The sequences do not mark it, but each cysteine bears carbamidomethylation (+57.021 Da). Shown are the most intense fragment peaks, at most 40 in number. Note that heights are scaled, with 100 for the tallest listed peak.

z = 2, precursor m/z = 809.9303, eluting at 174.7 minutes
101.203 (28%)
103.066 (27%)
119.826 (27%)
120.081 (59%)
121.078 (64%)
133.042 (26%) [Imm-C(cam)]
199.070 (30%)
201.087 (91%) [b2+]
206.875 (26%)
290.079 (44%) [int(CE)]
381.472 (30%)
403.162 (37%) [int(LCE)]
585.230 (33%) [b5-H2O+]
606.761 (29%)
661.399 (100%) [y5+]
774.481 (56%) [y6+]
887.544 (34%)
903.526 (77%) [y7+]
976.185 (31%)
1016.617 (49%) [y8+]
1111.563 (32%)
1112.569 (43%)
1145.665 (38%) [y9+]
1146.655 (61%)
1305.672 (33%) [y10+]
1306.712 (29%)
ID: EALCELELPYILR
How sure: firm
Mods: only the fixed ones
Calculated monoisotopic mass: 1617.8436 Da
Precursor error: +1.5 ppm
Intensity explained: 52%
Backbone bonds with an ion: 7 of 12
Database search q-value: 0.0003
Source protein: GST N-terminal domain-containing protein (LOC112285284, A0A2K1K7H1)
Position in protein: 302-314
Taxon: Physcomitrium patens
Precursor neutral mass: 1617.846 Da
Residues whose order the peaks leave open: E1-A2, P9-R13

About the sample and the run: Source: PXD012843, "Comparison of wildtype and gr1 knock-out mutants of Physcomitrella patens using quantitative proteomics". Source species: Physcomitrium patens. Digestion was done with trypsin. Mass spectrometer Q Exactive, fragmentation HCD.